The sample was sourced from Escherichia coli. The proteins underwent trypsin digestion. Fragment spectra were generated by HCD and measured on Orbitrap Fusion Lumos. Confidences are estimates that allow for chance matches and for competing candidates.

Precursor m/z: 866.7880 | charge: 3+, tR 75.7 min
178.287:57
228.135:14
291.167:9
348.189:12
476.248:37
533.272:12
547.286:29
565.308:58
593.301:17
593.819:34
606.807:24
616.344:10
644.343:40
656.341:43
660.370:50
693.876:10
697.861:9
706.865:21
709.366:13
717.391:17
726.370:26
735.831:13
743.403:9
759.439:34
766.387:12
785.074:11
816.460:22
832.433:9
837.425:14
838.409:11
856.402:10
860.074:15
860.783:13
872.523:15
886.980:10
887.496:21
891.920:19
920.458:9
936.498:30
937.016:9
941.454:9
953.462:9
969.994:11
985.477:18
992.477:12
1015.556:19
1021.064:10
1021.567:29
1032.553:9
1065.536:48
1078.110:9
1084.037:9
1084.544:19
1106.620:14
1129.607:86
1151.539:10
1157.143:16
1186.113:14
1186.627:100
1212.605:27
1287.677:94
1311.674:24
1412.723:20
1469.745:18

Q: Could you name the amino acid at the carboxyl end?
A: Lysine, written K.

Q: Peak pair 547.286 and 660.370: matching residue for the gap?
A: The gap equals 113.084 and corresponds to leucine or isoleucine (L/I), which has a residue mass of 113.084.

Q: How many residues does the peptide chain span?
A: Peptide length = 26 residues.

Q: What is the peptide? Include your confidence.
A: LNPGQQQAVEFVTGPC[Carbamidomethyl]LVLAGAGSGK
P(correct): 0.99

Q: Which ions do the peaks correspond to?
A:
y3: 291.167
y4: 348.189
y6: 476.248
y7: 547.286
y8: 660.370
y9: 759.439
y10: 872.523
y11: 1032.553
y12: 1129.607
y12^2+: 565.308
y13: 1186.627
y13^2+: 593.819
y14: 1287.677
y14^2+: 644.343
y15^2+: 693.876
y24^2+: 1186.113
b2: 228.135
b7: 766.387
b8: 837.425
b9: 936.498
b10: 1065.536
b11: 1212.605
b12: 1311.674
b13: 1412.723
b14: 1469.745
p-H2O^3+: 860.783

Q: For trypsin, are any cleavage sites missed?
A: No site was missed.

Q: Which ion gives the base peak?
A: m/z: 1186.627 | Ion: y13 | Description: the last 13 residues (GPCLVLAGAGSGK), charge 1+